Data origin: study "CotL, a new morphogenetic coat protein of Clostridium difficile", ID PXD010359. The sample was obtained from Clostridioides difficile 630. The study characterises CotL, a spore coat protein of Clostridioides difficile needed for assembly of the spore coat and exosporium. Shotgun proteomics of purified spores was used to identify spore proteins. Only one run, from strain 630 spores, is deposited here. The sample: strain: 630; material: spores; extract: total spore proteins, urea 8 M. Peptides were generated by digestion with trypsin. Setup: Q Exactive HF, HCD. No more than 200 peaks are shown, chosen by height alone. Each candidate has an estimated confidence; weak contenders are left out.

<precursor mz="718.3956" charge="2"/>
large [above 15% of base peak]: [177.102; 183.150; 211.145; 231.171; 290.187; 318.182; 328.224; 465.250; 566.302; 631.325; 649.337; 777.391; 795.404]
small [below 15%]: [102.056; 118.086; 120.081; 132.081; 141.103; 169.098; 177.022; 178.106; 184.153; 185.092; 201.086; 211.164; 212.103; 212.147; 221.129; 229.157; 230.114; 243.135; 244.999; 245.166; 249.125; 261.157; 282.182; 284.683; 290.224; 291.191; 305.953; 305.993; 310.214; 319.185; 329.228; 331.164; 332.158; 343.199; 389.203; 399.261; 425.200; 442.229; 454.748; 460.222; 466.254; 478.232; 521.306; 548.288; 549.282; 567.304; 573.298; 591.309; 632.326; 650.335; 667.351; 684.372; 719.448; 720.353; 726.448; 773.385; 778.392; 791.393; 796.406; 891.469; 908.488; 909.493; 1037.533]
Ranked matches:
- (cam)-FLFTTQIEAPLV (prob. 75%)
Precursor neutral mass: 1434.777 Da
Assignments:
E immonium 102.056
y1+ 118.086
F immonium 120.081
int. AP-CO 141.103
int. AP 169.098
a1+ 177.102
a1+ iso1 178.106
int. PL-CO 183.150
int. PL-CO iso1 184.153
int. EA 201.086
int. PL 211.145
int. TQ-H2O 212.103
int. PL iso1 212.147
int. FT-CO 221.129
int. TQ 230.114
y2+ 231.171
int. IE 243.135
int. FT 249.125
int. APL 282.182
a2+ 290.187
a2+ iso1 291.191
y3-H2O+ 310.214
b2+ 318.182
b2+ iso1 319.185
y3+ 328.224
y3+ iso1 329.228
int. TTQ 331.164
int. TQI 343.199
y4+ 399.261
int. QIEA 442.229
b3+ 465.250
b3+ iso1 466.254
int. FTTQ 478.232
b4-H2O+ 548.288
b4+ 566.302
b4+ iso1 567.304
b5-H2O+ 649.337
b5-H2O+ iso1 650.335
b5+ 667.351
b6-H2O+ 777.391
b6-H2O+ iso1 778.392
b6+ 795.404
b6+ iso1 796.406
b7-NH3+ 891.469
b7+ 908.488
b7+ iso1 909.493
b8+ 1037.533